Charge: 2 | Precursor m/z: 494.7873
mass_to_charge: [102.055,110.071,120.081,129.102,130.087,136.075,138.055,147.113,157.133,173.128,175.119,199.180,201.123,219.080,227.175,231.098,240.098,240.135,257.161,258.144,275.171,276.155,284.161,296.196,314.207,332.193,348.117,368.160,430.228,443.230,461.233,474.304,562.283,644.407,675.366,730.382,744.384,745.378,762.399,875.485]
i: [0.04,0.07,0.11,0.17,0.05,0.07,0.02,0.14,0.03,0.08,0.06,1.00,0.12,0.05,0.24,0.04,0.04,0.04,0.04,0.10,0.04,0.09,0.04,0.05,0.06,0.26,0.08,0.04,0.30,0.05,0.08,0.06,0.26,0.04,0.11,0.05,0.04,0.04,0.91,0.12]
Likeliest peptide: LLSLTEGQK
Assignment confidence: 0.99
Could also be: n/a
Mods: none; Elemental formula: C43H77N11O15; Calculated monoisotopic mass: 987.5601 Da; Precursor mass error: -0.0 ppm; Cleavages seen: 8 of 8; Species: Mus musculus; Observed mass: 987.560 Da; Residues whose order the peaks leave open: none
Assignments: {"147.113": "y1", "275.171": "y2", "332.193": "y3", "461.233": "y4", "562.283": "y5", "675.366": "y6", "762.399": "y7", "875.485": "y8", "227.175": "b2", "314.207": "b3", "129.102": "y1-H2O", "130.087": "y1-NH3", "257.161": "y2-H2O", "258.144": "y2-NH3", "744.384": "y7-H2O", "745.378": "y7-NH3", "296.196": "b3-H2O", "199.180": "a2", "173.128": "int(LS-CO)", "201.123": "int(LS)", "231.098": "int(TE)", "102.055": "Imm-E"}

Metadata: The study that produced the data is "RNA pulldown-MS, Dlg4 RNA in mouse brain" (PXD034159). Sample origin: Mus musculus. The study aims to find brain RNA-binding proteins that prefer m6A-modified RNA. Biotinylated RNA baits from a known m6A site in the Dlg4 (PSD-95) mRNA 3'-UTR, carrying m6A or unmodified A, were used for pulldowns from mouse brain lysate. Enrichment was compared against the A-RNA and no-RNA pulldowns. The sample: material: brain lysate; extract: RNA pulldown eluate (biotin elution). The protein sample was treated with trypsin for digestion. The mass spectrometer used for acquisition was Q Exactive HF.